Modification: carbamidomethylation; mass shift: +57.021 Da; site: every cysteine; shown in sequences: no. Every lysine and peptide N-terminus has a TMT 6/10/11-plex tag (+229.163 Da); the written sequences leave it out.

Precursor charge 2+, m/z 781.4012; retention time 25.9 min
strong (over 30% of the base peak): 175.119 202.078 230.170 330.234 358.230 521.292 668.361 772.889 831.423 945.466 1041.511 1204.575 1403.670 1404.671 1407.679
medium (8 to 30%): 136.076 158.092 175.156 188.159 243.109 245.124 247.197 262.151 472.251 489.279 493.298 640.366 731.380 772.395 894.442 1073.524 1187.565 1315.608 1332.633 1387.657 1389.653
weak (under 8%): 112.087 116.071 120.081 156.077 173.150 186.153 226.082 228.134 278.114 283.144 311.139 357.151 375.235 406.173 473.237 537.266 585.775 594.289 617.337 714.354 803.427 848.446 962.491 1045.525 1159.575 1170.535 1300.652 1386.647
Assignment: QYFYNQNLSR
Match confidence: almost certain
PTMs: only the fixed ones; Monoisotopic mass: 1560.7888 Da; Matched intensity: 69%; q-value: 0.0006; Neutral mass: 1560.788 Da; Order taken from the database: none
Peak assignments:
230.17: cleaved tag
1204.58: y9
358.23: b1
668.36: b3
521.29: b2
772.89: p-NH3^2
831.42: b4
175.12: y1
330.23: a1
1041.51: y8
945.47: b5
1187.57: b7
894.44: y7
136.08: Y immonium
731.38: y6
1073.52: b6
772.40: p-H2O^2
245.12: y2-NH3
493.30: a2
158.09: y1-NH3
640.37: a3
472.25: y4-NH3
243.11: int(NQ)
262.15: y2
489.28: y4
278.11: int(YN)
714.35: y6-NH3
112.09: R-NH3 immonium
1170.54: b7-NH3
617.34: y5
1300.65: b8
375.24: y3
803.43: a4
120.08: F immonium
1159.58: a7
1045.53: a6
283.14: int(YF-CO)
228.13: int(NL)
406.17: int(YNQ)
357.15: int(NQN)
311.14: int(YF)

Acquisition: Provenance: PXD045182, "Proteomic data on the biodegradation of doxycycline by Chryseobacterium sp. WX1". The sample originates from Chryseobacterium sp. P567. Recorded for this sample: strain: WX1; material: cells; time: 24 h; medium: doxycycline degradation medium. Digestion: trypsin. Recorded with HCD fragmentation (instrument: Orbitrap Exploris 480).